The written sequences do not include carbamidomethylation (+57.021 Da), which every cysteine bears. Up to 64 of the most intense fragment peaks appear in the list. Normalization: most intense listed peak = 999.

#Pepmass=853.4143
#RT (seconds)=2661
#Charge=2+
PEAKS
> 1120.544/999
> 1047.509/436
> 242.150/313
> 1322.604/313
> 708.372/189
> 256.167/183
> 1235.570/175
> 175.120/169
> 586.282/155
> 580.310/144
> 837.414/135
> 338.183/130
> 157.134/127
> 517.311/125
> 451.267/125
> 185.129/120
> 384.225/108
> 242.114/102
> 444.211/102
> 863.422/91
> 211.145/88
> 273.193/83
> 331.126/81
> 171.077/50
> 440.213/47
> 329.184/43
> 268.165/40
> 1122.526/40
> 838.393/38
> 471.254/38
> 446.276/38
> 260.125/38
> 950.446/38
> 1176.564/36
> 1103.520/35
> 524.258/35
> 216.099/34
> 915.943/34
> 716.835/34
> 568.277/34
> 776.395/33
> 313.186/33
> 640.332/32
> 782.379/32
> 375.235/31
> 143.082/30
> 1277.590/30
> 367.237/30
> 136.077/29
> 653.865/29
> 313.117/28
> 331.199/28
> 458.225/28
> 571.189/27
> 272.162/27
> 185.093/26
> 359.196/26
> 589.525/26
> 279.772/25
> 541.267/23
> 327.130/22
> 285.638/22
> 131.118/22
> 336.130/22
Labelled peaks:
| m/z | ion |
|---|---|
| 175.120 | y1 +R |
| 338.183 | y2 +Y |
| 451.267 | y3 +L |
| 580.310 | y4 +E |
| 708.372 | y5 +Q |
| 837.414 | y6 +Q(+0.98) |
| 1120.544 | y8 +PW |
| 1235.570 | y9 +D |
| 1322.604 | y10 +S |
| 782.379 | y12^2 +LQ |
| 143.082 | b2 +AA |
| 256.167 | b3 +L |
| 384.225 | b4 +Q |
| 471.254 | b5 +S |
| 586.282 | b6 +D |
| 1103.520 | y8-17 |
| 716.835 | y11-18^2 |
| 568.277 | b6-18 |
| 157.134 | int(AL-28) |
| 185.129 | int(AL) |
| 216.099 | int(QS) |
| 242.150 | int(LQ) |
| 313.117 | int(QSD-18) |
| 313.186 | int(ALQ) |
| 329.184 | int(LQS) |
| 331.126 | int(QSD) |
| 444.211 | int(LQSD) |
| 136.077 | immonium Y |
Rank 1: AALQSDPWQ(+0.98)QELYR [very likely, 95%]
Modified residues: deamidation on Q9; Calculated monoisotopic mass: 1704.8107 Da; Bonds covered: 11 of 13; Organism: Homo sapiens; Measured neutral mass: 1704.814 Da; Order not fixed by the main ion series: P7-W8

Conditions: Biological source: Homo sapiens. The fragments were produced by HCD.